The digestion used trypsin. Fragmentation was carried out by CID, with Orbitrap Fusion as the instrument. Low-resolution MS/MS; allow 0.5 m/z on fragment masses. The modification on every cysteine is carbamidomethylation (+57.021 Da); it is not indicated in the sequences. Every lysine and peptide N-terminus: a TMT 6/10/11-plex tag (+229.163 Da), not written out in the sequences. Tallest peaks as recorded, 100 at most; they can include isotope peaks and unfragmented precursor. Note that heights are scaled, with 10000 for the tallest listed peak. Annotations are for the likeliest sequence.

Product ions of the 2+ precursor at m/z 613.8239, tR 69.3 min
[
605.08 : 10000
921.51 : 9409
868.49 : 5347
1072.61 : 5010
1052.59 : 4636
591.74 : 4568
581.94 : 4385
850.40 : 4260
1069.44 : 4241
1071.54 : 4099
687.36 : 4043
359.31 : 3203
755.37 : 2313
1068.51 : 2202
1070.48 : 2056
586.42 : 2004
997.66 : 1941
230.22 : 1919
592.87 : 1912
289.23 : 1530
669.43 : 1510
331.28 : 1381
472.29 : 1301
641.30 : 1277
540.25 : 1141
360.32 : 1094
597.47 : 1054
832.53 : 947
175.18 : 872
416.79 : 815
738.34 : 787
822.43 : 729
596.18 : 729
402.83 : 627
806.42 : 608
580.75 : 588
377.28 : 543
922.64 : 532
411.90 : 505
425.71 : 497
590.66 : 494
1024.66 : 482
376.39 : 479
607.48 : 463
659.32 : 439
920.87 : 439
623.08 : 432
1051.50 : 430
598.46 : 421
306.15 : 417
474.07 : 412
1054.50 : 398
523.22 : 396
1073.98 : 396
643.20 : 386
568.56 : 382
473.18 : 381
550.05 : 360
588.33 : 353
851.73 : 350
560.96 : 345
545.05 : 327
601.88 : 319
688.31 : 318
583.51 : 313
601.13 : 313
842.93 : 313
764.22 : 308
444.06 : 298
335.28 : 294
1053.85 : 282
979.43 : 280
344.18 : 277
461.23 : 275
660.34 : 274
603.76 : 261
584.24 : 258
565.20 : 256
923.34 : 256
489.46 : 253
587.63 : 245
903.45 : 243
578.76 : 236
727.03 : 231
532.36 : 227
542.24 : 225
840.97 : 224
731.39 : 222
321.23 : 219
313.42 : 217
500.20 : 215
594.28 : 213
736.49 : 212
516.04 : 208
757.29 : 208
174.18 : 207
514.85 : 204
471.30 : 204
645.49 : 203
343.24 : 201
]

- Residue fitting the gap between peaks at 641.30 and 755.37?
  Peak-to-peak difference 114.07; matches asparagine (N), residue mass 114.04.

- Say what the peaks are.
  175.18 -> y1 | 289.23 -> y2-NH3 | 306.15 -> y2 | 331.28 -> a1 | 359.31 -> b1 | 360.32 -> b1 iso1 | 377.28 -> y3 | 472.29 -> b2 | 473.18 -> b2 iso1 | 523.22 -> y4-NH3 | 540.25 -> y4 | 586.42 -> b3 | 605.08 -> parent-H2O 2+ | 641.30 -> y5 | 669.43 -> b4-H2O | 687.36 -> b4 | 688.31 -> b4 iso1 | 738.34 -> y6-NH3 | 755.37 -> y6 | 832.53 -> b5-H2O | 850.40 -> b5 | 868.49 -> y7 | 903.45 -> b6-H2O | 921.51 -> b6 | 922.64 -> b6 iso1 | 1052.59 -> b7

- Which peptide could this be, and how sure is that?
  ELNTYAMR (confidence 0.99)

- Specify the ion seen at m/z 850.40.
  Peak m/z 850.40 -> b5: the first 5 residues (ELNTY), charge 1+.

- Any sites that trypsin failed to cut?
  There are none.

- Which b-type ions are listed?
  b1, b2, b3, b4, b5, b6 and b7.